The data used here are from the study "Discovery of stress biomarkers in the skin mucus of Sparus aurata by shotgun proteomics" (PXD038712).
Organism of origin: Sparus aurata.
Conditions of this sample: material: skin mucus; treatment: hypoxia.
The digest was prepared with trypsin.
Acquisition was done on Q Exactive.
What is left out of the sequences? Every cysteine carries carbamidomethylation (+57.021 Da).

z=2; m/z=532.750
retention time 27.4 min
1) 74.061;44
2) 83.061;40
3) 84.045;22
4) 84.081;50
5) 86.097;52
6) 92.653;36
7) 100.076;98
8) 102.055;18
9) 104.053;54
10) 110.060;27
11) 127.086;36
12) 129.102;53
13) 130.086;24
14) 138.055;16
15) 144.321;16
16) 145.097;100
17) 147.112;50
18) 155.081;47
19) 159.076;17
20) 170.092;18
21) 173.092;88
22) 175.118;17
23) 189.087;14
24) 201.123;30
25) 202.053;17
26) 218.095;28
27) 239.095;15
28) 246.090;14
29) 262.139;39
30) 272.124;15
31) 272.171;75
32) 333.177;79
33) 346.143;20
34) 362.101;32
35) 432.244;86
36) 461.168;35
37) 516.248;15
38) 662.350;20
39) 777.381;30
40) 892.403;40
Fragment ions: y1 147.112 | y2 262.139 | y3 333.177 | y4 432.244 | y6 662.350 | y7 777.381 | y8 892.403 | b2 173.092 | y1-H2O 129.102 | y1-NH3 130.086 | b2-H2O 155.081 | a2 145.097 | internal DMV 346.143 | internal DDM 362.101 | internal DDMV 461.168 | immonium T 74.061 | immonium K-NH3 84.081 | immonium M 104.053
Best hit: ATDDMVVADK
How sure: 0.99
Elemental formula: C43H73N11O18S | Calculated mass: 1063.4856 Da | Matched intensity: 58% | Cleavages seen: 7 of 9 | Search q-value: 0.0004 | Organism: Sparus aurata | Order taken from the database: A1-T2, M5-V6